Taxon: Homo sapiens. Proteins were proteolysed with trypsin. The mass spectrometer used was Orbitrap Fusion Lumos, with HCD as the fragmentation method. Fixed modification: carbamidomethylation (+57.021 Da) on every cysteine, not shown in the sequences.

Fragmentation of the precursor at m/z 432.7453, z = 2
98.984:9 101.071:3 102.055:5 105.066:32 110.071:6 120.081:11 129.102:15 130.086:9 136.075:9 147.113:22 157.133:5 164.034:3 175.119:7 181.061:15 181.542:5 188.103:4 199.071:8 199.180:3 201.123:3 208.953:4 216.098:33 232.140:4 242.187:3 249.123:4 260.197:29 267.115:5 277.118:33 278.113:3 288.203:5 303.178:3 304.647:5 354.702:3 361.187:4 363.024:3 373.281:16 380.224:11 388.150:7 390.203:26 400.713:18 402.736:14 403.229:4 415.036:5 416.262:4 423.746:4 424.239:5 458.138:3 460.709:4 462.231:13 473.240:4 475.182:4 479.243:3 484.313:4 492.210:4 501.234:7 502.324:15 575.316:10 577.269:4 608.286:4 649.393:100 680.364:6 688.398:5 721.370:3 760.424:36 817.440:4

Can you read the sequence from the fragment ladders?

The precursor at m/z 432.7453 with charge 2+ has a neutral mass of 863.476 Da.

y ladder, read from the C-terminal end, beginning with water plus a proton (19.018):
y1 147.113: +128.095 = K
y2 260.197: +113.084 = L/I
y3 373.281: +113.084 = L/I
y4 502.324: +129.043 = E
y5 649.393: +147.069 = F
End of the y ladder to MH+: 215.09 = perhaps N + T, or Q + S (order unknown)

b-ion ladder, read starting at the N-terminus, from a single proton (1.007):
b2 216.098: +215.091 = perhaps N + T, or Q + S (order unknown)
b4 492.210: +276.112 = perhaps E + F (order unknown)
Mass difference, last b ion to MH+ minus H2O: 354.26 = a gap of unknown composition

Combined: {215.091}FELLK. These steps give only the mass of each gap. L stands for leucine or isoleucine, which have the same mass.

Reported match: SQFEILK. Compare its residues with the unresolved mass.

SQ accounts for the 215.091 gap (calc. 215.091).
Whole peptide: calculated 863.475 Da, measured 863.476.

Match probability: 0.99
Fragment annotation: 101.071 is Imm-Q; 102.055 is Imm-E; 120.081 is Imm-F; 129.102 is y1-H2O; 130.086 is y1-NH3; 147.113 is y1; 188.103 is a2; 199.071 is b2-NH3; 216.098 is b2; 242.187 is y2-H2O; 249.123 is internal FE-CO; 260.197 is y2; 277.118 is internal FE; 373.281 is y3; 380.224 is y6-H2O++; 390.203 is internal FEI; 475.182 is b4-NH3; 484.313 is y4-H2O; 492.210 is b4; 502.324 is y4; 649.393 is y5; 760.424 is y6-NH3